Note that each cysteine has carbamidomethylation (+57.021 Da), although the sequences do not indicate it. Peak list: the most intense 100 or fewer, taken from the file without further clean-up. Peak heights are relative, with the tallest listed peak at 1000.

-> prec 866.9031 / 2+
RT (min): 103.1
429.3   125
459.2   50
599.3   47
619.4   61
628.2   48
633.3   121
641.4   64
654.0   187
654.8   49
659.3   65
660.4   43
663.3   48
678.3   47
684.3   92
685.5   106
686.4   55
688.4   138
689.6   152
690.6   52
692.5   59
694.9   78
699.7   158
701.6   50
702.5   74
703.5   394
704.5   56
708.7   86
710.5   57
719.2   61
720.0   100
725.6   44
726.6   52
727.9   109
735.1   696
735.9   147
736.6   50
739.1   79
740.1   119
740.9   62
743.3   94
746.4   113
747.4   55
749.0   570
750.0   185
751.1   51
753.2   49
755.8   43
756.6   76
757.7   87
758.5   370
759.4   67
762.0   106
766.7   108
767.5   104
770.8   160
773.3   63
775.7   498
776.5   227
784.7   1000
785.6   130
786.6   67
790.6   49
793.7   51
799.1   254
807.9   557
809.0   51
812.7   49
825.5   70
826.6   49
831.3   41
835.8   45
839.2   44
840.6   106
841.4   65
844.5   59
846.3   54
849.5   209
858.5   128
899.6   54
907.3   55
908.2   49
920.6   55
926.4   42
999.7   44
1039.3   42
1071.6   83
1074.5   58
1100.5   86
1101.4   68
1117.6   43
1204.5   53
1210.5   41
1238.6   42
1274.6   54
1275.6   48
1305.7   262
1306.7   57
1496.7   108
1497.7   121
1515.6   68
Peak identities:
b14++: 784.7
b13++: 749.0
y5: 633.3
b13 isotope: 1497.7
y6: 746.4
b13: 1496.7
b10: 1100.5
b10 isotope: 1101.4
b6: 659.3
b6-H2O: 641.4
b7: 773.3
y9: 1074.5
y6 isotope: 747.4
y11: 1274.6
b4: 459.2
y11 isotope: 1275.6
Assignment: TDLEAENDVLHCVAF
Confidence: 0.90
Theoretical neutral mass: 1731.7774 Da; Precursor mass error: +8.2 ppm; Explained intensity: 23%; Bond coverage: 7 of 14; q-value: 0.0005; Protein: Alpha-2-macroglobulin (A2M, P01023); Precursor neutral mass: 1731.792 Da; Residues whose order the peaks leave open: T1-E4, A5-E6, D8-V9, H11-V13

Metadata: Sampled organism(s): Homo sapiens. The sample: method: Orbitrap Fusion Lumos, chymotrypsin digest, CID. Proteolysis: chymotrypsin. Fragment ions were generated by CID. Fragments were measured at unit resolution, so match them within 0.5 m/z.